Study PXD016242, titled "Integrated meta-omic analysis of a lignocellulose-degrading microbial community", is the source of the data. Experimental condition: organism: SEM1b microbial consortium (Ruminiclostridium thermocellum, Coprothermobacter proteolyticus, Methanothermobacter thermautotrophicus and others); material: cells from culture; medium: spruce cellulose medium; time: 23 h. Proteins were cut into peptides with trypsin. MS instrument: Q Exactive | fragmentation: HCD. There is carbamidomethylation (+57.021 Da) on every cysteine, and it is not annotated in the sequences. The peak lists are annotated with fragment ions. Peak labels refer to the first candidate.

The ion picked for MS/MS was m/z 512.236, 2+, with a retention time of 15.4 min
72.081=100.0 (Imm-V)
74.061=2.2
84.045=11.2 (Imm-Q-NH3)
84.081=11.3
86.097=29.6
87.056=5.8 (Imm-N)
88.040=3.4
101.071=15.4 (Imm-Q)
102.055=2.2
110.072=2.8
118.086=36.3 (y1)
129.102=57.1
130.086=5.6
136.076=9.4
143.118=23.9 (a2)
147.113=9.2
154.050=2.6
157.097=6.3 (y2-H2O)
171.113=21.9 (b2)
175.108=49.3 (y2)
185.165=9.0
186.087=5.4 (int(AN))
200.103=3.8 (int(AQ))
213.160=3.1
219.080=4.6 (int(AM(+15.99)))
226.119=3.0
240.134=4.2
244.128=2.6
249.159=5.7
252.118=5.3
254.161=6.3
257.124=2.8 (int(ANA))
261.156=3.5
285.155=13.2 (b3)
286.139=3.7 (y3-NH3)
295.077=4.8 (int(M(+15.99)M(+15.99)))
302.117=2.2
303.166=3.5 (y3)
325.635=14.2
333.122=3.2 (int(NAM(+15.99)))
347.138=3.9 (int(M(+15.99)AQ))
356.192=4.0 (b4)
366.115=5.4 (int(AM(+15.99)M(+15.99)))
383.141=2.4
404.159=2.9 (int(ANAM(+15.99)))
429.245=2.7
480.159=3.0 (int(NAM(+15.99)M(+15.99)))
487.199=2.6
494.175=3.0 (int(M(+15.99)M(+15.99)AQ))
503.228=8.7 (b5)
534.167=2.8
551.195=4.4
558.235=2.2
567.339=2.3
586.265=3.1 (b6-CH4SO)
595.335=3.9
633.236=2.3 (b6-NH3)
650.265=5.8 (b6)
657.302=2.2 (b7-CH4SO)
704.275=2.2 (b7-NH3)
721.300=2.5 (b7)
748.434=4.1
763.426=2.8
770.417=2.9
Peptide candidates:
- VANAM(+15.99)M(+15.99)AQGV, probability 99%
Chemical formula: C40H70N12O15S2
Protein match: Glutamate dehydrogenase (Cthe_0374, A3DCD3)